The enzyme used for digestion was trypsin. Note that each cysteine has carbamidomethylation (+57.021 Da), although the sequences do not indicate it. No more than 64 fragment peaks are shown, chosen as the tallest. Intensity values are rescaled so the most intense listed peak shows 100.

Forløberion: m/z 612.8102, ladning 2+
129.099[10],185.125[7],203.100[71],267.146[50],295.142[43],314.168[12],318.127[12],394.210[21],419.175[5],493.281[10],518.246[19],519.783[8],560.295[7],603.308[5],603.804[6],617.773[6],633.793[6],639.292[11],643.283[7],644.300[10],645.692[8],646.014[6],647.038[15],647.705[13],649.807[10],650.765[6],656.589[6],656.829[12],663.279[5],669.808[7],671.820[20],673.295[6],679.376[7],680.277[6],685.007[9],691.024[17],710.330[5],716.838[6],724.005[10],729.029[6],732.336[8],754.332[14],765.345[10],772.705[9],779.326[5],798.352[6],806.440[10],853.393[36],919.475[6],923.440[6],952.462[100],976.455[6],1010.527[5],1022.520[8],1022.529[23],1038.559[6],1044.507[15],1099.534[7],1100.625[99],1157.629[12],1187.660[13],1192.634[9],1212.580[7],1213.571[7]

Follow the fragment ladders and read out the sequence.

Precursor: m/z 612.8102; charge: 2+; neutral mass: 1223.606 Da.

We read the y series from the C-terminus, starting from water plus a proton (19.018):
y2 203.100: +184.082 = a gap that fits P + S (order open)
y3 318.127: +115.027 = D
y4 419.175: +101.048 = T
y5 518.246: +99.071 = V
y7 732.336: +214.090 = a gap that fits D + V (order open)
The gap from the last y ion to the whole peptide (MH+) is 492.28, which corresponds to unidentified residues

b ions in order from the N-terminus, measured from a proton (1.007):
b2 295.142: +294.135 = a gap consistent with F + F
b3 394.210: +99.068 = V
b4 493.281: +99.071 = V
b ion 806.440: +313.159 = unidentified residues
b ion 1022.520: +216.080 = a gap that fits D + T, or E + S (order open)
Whole peptide (MH+, less water) minus the last b ion: 184.08 = a gap that fits P + S (order open)

Result: [gap 294.135]VV[gap 214.090]VTD[gap 184.082], incomplete where a mass is shown.

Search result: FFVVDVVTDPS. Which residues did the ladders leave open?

- FF: calculated 294.137, observed 294.135
- DV: calculated 214.095, observed 214.090
- PS: calculated 184.085, observed 184.082
Whole peptide: calculated 1223.607 Da, measured 1223.606.

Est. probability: 99%
Annotation:
  203.100 y(2)
  267.146 a(2)
  295.142 b(2)
  394.210 b(3)
  518.246 y(5)
  314.168 int(VVD)
  318.127 y(3)
  493.281 b(4)
  806.440 b(7)
  1022.520 b(9)
  732.336 y(7)
  603.804 p-H2O²⁺
  419.175 y(4)